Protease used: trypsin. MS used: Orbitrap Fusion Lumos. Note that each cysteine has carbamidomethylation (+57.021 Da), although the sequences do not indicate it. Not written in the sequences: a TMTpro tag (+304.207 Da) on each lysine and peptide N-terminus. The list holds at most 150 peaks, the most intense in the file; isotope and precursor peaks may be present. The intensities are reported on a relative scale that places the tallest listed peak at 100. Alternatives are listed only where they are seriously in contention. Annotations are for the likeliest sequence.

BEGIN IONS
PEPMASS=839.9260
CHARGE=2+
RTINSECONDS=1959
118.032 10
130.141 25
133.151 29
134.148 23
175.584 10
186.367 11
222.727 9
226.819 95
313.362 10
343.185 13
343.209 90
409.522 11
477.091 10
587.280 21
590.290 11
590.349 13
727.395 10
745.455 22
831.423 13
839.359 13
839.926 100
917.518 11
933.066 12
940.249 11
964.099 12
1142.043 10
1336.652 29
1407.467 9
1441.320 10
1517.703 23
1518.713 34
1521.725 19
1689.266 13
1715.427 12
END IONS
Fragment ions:
  343.209 y3
  587.280 y5
  590.349 b3
  1336.652 b9
  831.423 precursor-NH3++
  839.926 precursor++
  130.141 reporter ion
  133.151 reporter ion
  134.148 reporter ion
Peptide: EGVHLHDEDPAR
Probability correct: 0.90
Runners-up: none
Elemental formula: C65[13C]7H112N20[15N]2O24
Monoisotopic mass: 1677.8395 Da
Error: -1.2 ppm
Cleavages seen: 3 of 11
Observed mass: 1677.837 Da